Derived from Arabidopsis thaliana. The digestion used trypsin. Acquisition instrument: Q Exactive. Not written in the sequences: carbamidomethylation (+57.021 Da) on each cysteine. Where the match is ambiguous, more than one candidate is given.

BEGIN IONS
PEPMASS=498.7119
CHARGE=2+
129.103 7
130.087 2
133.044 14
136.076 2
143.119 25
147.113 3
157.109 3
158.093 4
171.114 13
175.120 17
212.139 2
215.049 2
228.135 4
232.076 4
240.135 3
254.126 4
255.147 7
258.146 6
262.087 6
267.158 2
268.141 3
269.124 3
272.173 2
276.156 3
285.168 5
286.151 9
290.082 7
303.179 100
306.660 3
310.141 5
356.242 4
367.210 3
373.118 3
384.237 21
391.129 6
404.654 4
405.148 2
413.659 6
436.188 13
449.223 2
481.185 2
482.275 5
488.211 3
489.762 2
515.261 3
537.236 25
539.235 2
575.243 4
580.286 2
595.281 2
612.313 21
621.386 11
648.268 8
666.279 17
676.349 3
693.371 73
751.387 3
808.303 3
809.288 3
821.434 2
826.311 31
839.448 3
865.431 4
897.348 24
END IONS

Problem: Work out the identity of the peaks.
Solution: {"y_1-H2O": 129.103, "y_1-NH3": 130.087, "immonium C(cam)": 133.044, "a_2": 143.119, "y_1": 147.113, "b_2": 171.114, "y_2-H2O": 258.146, "y_4++": 269.124, "y_2": 276.156, "internal CET-H2O": 373.118, "internal CET": 391.129, "y_6-H2O++": 404.654, "y_6-NH3++": 405.148, "y_6++": 413.659, "y_3": 436.188, "y_4": 537.236, "y_5-H2O": 648.268, "y_5": 666.279, "y_6-H2O": 808.303, "y_6-NH3": 809.288, "y_6": 826.311, "y_7": 897.348}

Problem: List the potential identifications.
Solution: VACETCT(+27.99)K
ID confidence: 90%

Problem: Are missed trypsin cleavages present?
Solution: No missed sites.

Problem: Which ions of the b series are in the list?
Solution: b2.

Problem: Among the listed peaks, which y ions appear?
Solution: y1, y2, y3, y4, y5, y6 and y7.